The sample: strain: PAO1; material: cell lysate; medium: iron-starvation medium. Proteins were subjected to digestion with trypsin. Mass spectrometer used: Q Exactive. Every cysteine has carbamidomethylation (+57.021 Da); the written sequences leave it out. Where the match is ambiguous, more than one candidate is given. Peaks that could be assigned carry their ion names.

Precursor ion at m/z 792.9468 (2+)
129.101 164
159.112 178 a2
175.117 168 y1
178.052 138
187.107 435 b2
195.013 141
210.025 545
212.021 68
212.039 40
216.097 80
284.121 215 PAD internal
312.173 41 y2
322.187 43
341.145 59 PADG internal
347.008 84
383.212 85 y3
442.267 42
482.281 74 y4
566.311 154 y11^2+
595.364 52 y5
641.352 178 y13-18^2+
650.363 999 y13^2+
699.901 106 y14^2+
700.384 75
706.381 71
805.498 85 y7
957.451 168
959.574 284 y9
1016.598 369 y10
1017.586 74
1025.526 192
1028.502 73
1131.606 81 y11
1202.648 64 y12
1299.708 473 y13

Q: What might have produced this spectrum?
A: {"SVVPADGPGPLLVAHR": "confident, 99%"}

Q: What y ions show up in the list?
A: y1, y2, y3, y4, y5, y7, y9, y10, y11, y12, y13 and y14.

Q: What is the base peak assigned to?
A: m/z 650.363 is labelled y13^2+, which refers to the last 13 residues (PADGPGPLLVAHR), charge 2+.